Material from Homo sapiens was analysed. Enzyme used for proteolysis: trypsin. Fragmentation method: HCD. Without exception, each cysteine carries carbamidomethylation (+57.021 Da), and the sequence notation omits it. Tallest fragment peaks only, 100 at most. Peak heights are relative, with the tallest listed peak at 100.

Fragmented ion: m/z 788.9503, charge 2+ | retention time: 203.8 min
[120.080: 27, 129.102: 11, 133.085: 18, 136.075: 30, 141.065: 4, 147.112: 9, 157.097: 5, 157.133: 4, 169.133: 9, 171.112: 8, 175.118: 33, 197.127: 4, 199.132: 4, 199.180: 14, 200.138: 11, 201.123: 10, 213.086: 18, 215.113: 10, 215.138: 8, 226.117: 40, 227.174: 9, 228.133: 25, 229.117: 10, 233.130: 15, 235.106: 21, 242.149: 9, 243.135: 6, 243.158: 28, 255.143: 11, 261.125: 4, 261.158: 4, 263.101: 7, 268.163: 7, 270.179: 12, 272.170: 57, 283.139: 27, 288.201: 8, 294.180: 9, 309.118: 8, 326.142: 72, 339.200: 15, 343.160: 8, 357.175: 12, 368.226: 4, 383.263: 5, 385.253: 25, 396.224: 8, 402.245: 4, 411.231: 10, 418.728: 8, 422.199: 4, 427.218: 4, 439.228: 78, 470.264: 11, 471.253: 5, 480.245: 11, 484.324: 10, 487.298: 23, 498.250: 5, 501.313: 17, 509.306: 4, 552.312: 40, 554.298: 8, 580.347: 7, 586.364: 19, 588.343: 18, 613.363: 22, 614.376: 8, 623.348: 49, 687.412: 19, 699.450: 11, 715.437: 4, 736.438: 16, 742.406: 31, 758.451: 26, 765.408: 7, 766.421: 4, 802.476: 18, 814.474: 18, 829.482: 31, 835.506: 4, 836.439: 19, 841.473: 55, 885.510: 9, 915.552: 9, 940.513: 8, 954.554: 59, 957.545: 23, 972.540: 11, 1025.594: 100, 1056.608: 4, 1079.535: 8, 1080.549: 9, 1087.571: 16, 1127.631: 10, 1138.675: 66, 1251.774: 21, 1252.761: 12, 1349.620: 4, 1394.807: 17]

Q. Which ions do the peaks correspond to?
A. 175.118 = y1; 199.180 = LL-CO internal; 201.123 = VE-CO internal; 226.117 = PQ internal; 227.174 = LL internal; 229.117 = VE internal; 242.149 = QL internal; 255.143 = y2-NH3; 272.170 = y2; 309.118 = b3-NH3; 326.142 = b3; 339.200 = PQL internal; 368.226 = y3-NH3; 385.253 = y3; 411.231 = a4; 422.199 = b4-NH3; 439.228 = b4; 484.324 = y4; 552.312 = b5; 613.363 = y5; 623.348 = b6; 736.438 = b7; 742.406 = y6; 835.506 = b8; 841.473 = y7; 954.554 = y8; 1025.594 = y9; 1138.675 = y10

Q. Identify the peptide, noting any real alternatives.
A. [Carbamyl]-GPQLLALVEEVLPR
Confidence in the match: confident, 99%

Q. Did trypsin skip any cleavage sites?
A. None were missed.

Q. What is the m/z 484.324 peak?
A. Ion y4 is the peak at m/z 484.324: the last 4 residues (VLPR), charge 1+.